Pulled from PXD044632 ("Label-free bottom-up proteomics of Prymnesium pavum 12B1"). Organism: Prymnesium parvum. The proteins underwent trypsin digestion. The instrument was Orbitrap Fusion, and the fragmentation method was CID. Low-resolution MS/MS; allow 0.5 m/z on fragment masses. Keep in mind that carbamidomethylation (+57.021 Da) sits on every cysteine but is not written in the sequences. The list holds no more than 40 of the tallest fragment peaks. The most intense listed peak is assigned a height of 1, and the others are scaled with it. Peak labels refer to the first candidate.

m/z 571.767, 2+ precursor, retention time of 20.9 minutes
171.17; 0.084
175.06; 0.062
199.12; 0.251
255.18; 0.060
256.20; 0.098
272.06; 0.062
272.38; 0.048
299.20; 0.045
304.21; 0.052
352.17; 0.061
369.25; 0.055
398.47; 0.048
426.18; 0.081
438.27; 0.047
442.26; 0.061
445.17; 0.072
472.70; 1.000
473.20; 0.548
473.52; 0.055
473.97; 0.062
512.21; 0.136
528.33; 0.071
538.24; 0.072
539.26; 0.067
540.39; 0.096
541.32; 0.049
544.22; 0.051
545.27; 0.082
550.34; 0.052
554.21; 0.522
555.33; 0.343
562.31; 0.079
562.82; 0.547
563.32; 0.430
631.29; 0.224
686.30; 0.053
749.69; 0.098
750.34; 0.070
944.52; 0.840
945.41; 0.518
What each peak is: 175.06 -> y1 +R; 304.21 -> y2 +E; 631.29 -> y5 +PTE; 944.52 -> y8 +PSE; 472.70 -> y8++; 199.12 -> b2 +PT; 512.21 -> b5 +PSE; 171.17 -> a2; 562.82 -> prec-H2O++; 945.41 -> y8 13C
Peptide matches: {"PTPSEPTEER": 0.90}
Modifications: none
Molecular formula: C47H75N13O20
Backbone bonds with an ion: 4 of 9
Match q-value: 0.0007
Protein match: Uncharacterized protein (AB1Y20_002162, A0AB34JA73)
Species: Prymnesium parvum